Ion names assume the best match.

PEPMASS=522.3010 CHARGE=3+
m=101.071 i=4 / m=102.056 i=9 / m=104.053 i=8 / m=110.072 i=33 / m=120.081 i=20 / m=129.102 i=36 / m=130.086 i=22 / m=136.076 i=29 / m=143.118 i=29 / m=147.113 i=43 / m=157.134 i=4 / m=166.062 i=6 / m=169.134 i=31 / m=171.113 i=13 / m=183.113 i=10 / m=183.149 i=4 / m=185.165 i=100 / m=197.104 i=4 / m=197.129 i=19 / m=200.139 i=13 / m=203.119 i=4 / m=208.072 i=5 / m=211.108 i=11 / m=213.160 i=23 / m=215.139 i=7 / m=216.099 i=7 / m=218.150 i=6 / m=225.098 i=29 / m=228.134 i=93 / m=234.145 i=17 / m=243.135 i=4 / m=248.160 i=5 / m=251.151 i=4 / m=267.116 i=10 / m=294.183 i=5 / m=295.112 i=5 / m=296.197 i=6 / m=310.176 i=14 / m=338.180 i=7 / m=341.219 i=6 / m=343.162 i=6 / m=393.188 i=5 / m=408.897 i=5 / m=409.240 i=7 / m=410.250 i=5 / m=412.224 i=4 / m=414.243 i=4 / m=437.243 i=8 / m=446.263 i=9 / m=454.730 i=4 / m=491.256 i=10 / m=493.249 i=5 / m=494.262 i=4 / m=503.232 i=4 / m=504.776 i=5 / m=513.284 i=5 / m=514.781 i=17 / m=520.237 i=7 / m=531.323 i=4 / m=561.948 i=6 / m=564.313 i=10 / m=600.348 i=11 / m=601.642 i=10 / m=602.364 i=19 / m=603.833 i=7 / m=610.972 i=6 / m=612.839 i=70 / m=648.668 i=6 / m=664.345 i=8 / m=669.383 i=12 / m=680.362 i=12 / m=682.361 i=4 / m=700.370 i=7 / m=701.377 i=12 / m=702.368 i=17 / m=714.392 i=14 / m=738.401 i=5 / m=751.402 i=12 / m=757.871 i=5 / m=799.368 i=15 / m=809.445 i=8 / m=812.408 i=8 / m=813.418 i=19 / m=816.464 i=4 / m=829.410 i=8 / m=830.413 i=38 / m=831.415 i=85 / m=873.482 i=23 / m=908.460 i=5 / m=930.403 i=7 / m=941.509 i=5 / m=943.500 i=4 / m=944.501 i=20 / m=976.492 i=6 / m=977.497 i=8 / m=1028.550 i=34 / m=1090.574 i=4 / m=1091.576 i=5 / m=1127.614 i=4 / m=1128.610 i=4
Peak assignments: 101.071: imm(Q); 102.056: imm(E); 129.102: y1-H2O; 130.086: y1-NH3; 147.113: y1; 200.139: a2; 211.108: b2-NH3; 218.150: y2; 228.134: b2; 341.219: b3; 408.897: y11(3+); 514.781: y9(2+); 564.313: y10(2+); 600.348: y5; 603.833: y11-H2O(2+); 612.839: y11(2+); 669.383: y12(2+); 701.377: b13-NH3(2+); 714.392: y6; 941.509: y8; 1028.550: y9; 1127.614: y10; 1128.610: y10 13C
Top hit: LNIPVSQVNPREAK
Confidence: 0.99
Modifications: none; Formula: C68H117N21O21; Mass error: +5.0 ppm; From protein: Sodium/potassium-transporting ATPase subunit alpha-2 (Atp1a2, Q6PIE5); Location: 645-658; Neutral mass: 1563.881 Da; Order taken from the database: L1-N2, Q7-V8, P10-E12

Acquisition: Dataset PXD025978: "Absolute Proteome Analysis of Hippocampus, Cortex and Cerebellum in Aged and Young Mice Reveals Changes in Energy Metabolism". Sample from Mus musculus. The sample: strain: C57BL/10J; extract: SDS lysate, MED FASP LysC and trypsin digest. Protein cleavage by trypsin. Instrument and fragmentation method: Q Exactive HF, HCD.